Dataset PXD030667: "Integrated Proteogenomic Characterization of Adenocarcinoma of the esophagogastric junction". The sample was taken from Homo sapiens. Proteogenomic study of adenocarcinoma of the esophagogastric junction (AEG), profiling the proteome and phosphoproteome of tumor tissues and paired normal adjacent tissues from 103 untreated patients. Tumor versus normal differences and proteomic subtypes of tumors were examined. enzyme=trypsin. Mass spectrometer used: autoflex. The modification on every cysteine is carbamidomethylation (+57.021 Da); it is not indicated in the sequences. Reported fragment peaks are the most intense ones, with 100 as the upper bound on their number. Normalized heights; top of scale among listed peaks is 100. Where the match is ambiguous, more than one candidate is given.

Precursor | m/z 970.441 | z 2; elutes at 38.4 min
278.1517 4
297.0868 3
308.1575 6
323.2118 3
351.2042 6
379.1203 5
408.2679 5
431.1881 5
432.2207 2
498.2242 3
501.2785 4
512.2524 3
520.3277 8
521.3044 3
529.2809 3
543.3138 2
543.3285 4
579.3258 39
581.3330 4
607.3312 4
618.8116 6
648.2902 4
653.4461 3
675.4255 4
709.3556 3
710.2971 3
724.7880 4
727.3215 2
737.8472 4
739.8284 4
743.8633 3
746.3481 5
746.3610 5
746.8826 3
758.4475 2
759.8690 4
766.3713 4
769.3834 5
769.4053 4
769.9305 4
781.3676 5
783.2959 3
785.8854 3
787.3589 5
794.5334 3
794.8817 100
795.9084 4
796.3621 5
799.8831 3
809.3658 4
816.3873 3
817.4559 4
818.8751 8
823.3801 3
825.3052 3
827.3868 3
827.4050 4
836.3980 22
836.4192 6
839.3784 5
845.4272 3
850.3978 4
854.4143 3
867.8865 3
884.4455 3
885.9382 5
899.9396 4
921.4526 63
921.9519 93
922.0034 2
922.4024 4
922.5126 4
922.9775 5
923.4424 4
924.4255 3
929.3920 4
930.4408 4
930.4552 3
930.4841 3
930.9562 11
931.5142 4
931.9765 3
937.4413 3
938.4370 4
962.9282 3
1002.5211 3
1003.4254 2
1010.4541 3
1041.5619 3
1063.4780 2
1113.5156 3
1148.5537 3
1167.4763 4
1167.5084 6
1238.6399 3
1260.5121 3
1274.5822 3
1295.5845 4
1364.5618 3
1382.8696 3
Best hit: AVT[Phospho]PPVKDDNEDVFSAR
Estimated probability: 99%
Formula: C80H127N22O32P; Calculated mass: 1938.8724 Da; Share of listed intensity explained: 53%; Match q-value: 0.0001; Source protein: Centrosome-associated protein 350 (CEP350, Q5VT06); Position in protein: 876-892; Taxon: Homo sapiens; Precursor neutral mass: 1938.867 Da
Peaks accounted for:
y14^2+: 794.8817
precursor-H3PO4^2+ iso1: 921.9519
precursor-H3PO4^2+: 921.4526
y5: 579.3258
y15-H3PO4^2+: 836.3980
b4-H3PO4: 351.2042
y16-H3PO4^2+: 885.9382
y13^2+: 746.3610
b7-H3PO4: 675.4255
y13-NH3^2+: 737.8472
y11^2+: 648.2902
y11: 1295.5845
y10: 1167.4763
y14-H2O^2+: 785.8854
y7: 823.3801
y8: 937.4413
b11-H3PO4: 1148.5537